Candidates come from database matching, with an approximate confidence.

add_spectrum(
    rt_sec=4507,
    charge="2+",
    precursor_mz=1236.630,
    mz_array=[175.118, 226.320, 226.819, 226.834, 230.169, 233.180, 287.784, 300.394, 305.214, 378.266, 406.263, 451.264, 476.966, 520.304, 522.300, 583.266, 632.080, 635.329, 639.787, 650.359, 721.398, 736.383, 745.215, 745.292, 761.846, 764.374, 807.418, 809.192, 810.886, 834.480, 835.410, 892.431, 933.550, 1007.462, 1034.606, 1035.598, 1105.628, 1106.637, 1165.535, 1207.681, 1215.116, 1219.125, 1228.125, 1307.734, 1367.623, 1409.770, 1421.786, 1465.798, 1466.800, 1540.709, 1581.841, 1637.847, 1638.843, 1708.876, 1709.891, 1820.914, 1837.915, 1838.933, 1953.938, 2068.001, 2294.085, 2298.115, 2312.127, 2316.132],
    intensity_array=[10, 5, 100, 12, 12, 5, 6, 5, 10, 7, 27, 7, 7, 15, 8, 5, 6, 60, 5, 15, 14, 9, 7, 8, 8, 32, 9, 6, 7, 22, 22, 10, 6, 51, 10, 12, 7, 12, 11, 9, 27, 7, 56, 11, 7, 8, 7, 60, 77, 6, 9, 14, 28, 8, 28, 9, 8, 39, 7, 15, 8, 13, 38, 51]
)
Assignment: [TMTpro]-TNDEAGDGTTTATVLAQAIYR (confident)
Monoisotopic mass: 2471.2465 Da
Cleavages seen: 17 of 20
From protein: Chaperonin GroEL (groEL, Q6MRI1)
Position in protein: 80-100
Measured neutral mass: 2471.245 Da
Annotation:
ion	m/z
y1	175.118
intact tag	305.214
a1	378.266
b1	406.263
y3	451.264
b2	520.304
y4	522.300
b3	635.329
y5	650.359
y6	721.398
a4	736.383
b4	764.374
a5	807.418
y7	834.480
b5	835.410
b6	892.431
y8	933.550
b7	1007.462
y9	1034.606
y10	1105.628
b9	1165.535
p-NH3(2+)	1228.125
y12	1307.734
b11	1367.623
y14	1465.798
y14 iso1	1466.800
y16	1637.847
y17	1708.876
y18-NH3	1820.914
y18	1837.915
b20	2298.115

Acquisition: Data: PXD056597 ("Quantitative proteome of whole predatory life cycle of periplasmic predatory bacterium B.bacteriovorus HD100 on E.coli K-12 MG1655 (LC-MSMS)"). Organism of origin: Bdellovibrio bacteriovorus HD100. Conditions of this sample: strain: HD100 and K-12 MG1655; material: cell pellet; genotype: wild type; medium: Ca/HEPES buffer. Digestion was done with trypsin. These spectra were measured on Orbitrap Fusion Lumos.